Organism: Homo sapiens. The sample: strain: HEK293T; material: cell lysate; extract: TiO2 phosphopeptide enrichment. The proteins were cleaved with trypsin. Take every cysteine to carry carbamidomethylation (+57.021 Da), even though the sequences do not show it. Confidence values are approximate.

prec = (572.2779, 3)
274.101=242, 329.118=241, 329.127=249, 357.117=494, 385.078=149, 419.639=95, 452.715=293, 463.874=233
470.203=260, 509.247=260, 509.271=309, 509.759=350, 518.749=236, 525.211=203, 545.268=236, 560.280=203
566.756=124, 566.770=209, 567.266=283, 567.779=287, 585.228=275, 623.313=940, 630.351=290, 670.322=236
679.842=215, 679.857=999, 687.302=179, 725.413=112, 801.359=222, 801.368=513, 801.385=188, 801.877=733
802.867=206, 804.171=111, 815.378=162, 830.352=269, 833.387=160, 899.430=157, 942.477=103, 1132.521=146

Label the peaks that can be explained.
  560.28 y4
  833.39 y7
  452.72 y8 2+
  1132.52 y10
  566.77 y10 2+
  623.31 y11 2+
  679.86 y12 2+
  801.37 y13 2+
  357.12 b2
  470.20 b3
  815.38 y7-H2O
  329.13 a2
  274.10 int GSE
  585.23 int Y(+79.97)LID
  801.88 y13 2+ 13C

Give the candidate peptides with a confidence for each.
LY(+79.97)LIDLAGSEDNRR - very strong